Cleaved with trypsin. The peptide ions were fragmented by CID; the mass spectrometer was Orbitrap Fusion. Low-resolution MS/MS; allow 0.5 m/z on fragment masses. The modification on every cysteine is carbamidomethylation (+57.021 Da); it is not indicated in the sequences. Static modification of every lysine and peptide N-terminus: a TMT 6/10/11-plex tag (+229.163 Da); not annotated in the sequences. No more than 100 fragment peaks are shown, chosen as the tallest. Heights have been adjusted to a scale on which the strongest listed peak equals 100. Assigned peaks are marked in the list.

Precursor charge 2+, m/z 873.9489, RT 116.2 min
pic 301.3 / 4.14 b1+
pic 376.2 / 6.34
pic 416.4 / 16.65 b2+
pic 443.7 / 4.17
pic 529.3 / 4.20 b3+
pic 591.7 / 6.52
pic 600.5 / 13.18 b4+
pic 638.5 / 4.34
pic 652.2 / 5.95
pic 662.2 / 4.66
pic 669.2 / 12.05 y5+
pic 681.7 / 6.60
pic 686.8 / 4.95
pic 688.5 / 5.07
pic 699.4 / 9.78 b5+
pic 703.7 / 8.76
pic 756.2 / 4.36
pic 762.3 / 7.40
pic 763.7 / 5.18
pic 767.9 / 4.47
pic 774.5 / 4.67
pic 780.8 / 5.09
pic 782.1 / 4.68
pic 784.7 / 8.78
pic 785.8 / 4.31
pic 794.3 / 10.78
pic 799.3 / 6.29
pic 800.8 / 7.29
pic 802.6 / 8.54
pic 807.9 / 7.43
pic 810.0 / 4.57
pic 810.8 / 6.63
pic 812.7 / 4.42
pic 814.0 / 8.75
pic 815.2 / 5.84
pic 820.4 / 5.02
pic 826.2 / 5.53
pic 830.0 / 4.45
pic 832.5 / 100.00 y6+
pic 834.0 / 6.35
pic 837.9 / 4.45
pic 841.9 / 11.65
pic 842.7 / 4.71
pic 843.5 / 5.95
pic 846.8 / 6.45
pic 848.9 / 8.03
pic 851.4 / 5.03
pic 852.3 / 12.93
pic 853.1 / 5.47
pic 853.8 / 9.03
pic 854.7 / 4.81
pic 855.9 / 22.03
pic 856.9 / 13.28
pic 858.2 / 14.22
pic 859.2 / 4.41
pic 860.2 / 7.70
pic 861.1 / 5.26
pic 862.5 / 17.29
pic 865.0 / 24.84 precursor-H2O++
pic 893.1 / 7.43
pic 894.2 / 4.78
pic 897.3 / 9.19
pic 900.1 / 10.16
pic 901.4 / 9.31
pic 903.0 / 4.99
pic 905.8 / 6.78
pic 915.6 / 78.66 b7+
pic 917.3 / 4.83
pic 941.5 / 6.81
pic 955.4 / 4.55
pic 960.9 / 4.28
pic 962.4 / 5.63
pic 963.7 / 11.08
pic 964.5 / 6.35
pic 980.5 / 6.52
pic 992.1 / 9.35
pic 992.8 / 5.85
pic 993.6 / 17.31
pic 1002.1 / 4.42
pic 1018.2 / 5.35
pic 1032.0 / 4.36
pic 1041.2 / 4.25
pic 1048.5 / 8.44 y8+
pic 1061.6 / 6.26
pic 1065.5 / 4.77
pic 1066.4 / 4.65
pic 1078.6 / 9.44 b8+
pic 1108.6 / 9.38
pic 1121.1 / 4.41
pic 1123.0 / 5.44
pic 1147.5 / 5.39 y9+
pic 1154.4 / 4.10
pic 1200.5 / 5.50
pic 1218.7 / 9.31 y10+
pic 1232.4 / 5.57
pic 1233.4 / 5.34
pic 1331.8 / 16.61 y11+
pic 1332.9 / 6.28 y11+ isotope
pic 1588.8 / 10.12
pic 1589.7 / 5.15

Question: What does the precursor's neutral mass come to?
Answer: Neutral mass: 1745.883 Da; formula: (m/z − 1.00728) × 2.

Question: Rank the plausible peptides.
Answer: ADLAVTDYPSFYR (very high)

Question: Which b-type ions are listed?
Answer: b1, b2, b3, b4, b5, b7 and b8.

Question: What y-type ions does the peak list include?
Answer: y5, y6, y8, y9, y10 and y11.

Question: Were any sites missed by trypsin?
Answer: Zero.